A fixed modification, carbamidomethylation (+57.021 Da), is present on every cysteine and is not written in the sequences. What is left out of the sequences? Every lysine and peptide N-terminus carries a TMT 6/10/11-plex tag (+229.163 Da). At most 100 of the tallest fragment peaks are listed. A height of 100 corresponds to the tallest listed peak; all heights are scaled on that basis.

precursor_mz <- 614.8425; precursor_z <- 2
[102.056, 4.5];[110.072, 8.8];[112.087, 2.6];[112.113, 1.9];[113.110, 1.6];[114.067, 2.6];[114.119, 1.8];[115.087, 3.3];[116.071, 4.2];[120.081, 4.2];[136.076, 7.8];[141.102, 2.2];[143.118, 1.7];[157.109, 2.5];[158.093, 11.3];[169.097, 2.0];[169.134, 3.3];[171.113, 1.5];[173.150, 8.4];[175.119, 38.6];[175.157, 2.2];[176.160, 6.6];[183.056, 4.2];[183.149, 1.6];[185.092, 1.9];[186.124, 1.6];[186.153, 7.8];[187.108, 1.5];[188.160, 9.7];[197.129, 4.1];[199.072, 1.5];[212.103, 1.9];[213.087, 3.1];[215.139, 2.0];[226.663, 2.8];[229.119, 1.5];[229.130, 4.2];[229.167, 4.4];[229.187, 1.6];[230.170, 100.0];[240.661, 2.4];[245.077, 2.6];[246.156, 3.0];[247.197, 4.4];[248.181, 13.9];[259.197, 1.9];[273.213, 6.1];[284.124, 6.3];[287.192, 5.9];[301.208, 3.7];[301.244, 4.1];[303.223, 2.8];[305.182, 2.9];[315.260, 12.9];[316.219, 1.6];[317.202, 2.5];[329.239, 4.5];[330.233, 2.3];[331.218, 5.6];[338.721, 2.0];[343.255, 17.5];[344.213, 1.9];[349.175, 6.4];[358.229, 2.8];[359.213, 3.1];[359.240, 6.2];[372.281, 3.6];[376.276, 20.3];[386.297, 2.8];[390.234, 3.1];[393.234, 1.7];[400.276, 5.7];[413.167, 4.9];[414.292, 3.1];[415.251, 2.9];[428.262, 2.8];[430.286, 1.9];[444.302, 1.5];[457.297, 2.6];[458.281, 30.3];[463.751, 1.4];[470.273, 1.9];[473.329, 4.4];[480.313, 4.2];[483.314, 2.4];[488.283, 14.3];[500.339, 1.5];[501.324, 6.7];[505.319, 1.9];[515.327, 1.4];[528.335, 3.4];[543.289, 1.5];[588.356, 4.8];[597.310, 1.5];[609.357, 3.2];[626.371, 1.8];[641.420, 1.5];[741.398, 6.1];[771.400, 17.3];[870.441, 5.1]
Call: IDPADEIAR
Est. probability: 0.99
Next best: none in contention
Formula: C50[13C]4H90N13[15N]O18; Monoisotopic mass: 1227.6662 Da; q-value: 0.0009; Neutral mass: 1227.670 Da; Residues whose order the peaks leave open: P3-A4
Matched peaks: 102.056 immonium E, 112.087 immonium R-NH3, 157.109 y1-H2O+, 158.093 y1-NH3+, 175.119 y1+, 229.130 y2-NH3+, 230.170 cleaved tag, 246.156 y2+, 284.124 int. DPA, 315.260 a1+, 343.255 b1+, 359.240 y3+, 413.167 int. PADE, 430.286 a2+, 458.281 b2+, 470.273 y4-H2O+, 488.283 y4+, 626.371 b4+, 741.398 b5+, 771.400 y7+, 870.441 b6+

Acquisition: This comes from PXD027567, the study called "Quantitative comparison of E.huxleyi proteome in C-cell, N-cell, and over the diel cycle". Derived from Emiliania huxleyi. Proteins were proteolysed with trypsin. Tandem mass spectra were obtained on Q Exactive HF by means of HCD fragmentation.